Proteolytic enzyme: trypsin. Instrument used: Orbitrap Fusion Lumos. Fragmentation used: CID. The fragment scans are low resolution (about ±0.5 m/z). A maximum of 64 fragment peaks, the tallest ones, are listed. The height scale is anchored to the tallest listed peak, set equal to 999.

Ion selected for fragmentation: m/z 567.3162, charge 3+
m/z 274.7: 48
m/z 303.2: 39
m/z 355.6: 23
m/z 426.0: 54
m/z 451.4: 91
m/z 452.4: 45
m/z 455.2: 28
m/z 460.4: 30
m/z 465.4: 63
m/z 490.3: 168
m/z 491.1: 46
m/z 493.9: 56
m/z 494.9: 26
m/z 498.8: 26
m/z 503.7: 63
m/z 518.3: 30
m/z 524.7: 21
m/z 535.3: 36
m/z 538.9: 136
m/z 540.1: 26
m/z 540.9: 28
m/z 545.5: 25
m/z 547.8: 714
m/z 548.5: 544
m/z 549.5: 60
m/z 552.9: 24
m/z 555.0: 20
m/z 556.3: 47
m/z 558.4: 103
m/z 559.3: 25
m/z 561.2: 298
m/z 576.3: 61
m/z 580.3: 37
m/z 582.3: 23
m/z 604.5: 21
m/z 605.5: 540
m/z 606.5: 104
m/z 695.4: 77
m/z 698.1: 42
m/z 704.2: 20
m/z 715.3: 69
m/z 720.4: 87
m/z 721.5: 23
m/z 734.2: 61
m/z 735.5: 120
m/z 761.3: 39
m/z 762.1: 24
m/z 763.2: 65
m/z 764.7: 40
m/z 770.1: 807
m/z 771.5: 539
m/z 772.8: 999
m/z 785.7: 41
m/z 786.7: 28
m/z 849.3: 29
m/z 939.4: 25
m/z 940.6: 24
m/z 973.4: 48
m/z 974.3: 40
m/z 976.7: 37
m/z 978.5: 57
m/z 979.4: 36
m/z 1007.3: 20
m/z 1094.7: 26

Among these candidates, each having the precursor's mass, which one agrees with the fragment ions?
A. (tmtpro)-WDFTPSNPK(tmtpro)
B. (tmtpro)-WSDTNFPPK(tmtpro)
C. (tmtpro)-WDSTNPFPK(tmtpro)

Candidate C.

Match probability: 85%
Explained peaks:
m/z 451.4: y1+
m/z 538.9: y7-H2O++
m/z 547.8: y7++
m/z 548.5: y2+
m/z 549.5: y2+ M+1
m/z 605.5: y8++
m/z 695.4: y3+
m/z 1094.7: y7+